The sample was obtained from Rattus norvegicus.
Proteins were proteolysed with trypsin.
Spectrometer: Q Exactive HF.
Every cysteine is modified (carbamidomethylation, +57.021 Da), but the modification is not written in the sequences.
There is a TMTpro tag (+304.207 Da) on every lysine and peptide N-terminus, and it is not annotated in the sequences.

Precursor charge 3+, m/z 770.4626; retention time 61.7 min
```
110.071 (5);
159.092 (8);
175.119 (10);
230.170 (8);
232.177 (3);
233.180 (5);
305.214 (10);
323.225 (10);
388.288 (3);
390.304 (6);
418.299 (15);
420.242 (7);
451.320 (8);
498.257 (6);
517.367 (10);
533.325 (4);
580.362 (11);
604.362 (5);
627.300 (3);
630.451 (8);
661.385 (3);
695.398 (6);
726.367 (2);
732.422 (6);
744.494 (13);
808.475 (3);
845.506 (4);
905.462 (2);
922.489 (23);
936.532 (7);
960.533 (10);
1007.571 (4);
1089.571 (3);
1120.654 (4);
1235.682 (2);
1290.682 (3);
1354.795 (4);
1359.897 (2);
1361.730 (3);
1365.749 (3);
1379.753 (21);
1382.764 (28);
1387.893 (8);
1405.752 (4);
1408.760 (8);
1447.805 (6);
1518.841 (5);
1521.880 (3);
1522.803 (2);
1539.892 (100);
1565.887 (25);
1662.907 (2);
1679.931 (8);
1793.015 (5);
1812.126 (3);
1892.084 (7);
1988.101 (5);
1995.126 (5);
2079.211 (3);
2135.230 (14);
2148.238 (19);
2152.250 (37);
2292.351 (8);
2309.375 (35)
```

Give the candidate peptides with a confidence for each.
IVLNPNKPVVEWHR [99%]

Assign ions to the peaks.
110.071 [immonium H]; 159.092 [immonium W]; 175.119 [y1]; 305.214 [whole tag]; 390.304 [a1]; 418.299 [b1]; 498.257 [y3]; 517.367 [b2]; 627.300 [y4]; 630.451 [b3]; 726.367 [y5]; 744.494 [b4]; 905.462 [y7-NH3]; 922.489 [y7]; 1354.795 [y8]; 1359.897 [a7]; 1387.893 [b7]; 1565.887 [y10]; 1662.907 [y11-NH3]; 1679.931 [y11]; 1793.015 [y12]; 1812.126 [b11]; 1892.084 [y13]; 2309.375 [precursor]

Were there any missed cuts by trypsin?
No missed sites.

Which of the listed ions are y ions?
y1, y3, y4, y5, y7, y8, y10, y11, y12 and y13.

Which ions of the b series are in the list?
b1, b2, b3, b4, b7 and b11.

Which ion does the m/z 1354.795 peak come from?
The ion observed at m/z 1354.795 is y8. It represents the last 8 residues (KPVVEWHR), charge 1+.